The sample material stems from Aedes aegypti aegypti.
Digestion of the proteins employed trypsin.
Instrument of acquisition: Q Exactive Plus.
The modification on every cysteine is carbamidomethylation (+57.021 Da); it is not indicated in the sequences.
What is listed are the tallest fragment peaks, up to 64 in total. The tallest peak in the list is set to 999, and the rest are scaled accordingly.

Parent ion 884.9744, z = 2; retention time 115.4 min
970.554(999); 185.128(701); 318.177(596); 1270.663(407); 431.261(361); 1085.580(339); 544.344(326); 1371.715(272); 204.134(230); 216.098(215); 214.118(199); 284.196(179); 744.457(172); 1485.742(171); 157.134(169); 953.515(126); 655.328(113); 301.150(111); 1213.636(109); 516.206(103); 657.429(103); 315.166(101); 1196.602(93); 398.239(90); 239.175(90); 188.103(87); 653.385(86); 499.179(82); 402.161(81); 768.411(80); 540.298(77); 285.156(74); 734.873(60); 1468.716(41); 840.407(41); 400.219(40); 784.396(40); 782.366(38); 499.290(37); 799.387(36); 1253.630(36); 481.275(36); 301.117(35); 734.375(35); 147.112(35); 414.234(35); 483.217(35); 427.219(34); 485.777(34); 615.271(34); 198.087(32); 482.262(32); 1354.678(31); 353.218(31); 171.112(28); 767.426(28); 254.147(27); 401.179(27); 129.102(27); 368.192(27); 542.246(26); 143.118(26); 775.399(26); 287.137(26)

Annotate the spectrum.
- y1-H2O, 129.102
- int(AV-CO), 143.118
- y1, 147.112
- a2, 157.134
- int(AV), 171.112
- b2, 185.128
- int(NT-CO), 188.103
- int(NT-H2O), 198.087
- y2, 204.134
- int(VN), 214.118
- int(NT), 216.098
- b3, 284.196
- int(AVN), 285.156
- y3-NH3, 301.150
- int(VNT), 315.166
- y3, 318.177
- b4, 398.239
- int(NTGQ), 401.179
- int(TGQD), 402.161
- y4-NH3, 414.234
- int(PESL), 427.219
- y4, 431.261
- b5-H2O, 481.275
- b5-NH3, 482.262
- y9 2+, 485.777
- b5, 499.290
- int(PESLL), 540.298
- y5, 544.344
- int(PESLLI), 653.385
- y6, 657.429
- y14-H2O 2+, 734.375
- y14-NH3 2+, 734.873
- y7, 744.457
- b8-NH3, 782.366
- y15-NH3 2+, 784.396
- b8, 799.387
- y9, 970.554
- y10, 1085.580
- y11-NH3, 1196.602
- y11, 1213.636
- y12-NH3, 1253.630
- y12, 1270.663
- y13-NH3, 1354.678
- y13, 1371.715
- y14-NH3, 1468.716
- y14, 1485.742

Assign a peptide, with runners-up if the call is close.
LAVNTGQDPESLLINGK
How sure: near certain

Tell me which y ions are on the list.
y1, y2, y3, y4, y5, y6, y7, y9, y10, y11, y12, y13 and y14.

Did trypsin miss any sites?
None.

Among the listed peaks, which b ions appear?
b2, b3, b4, b5 and b8.

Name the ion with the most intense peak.
The peak at m/z 970.554 comes from y9, that is, the last 9 residues (PESLLINGK), charge 1+.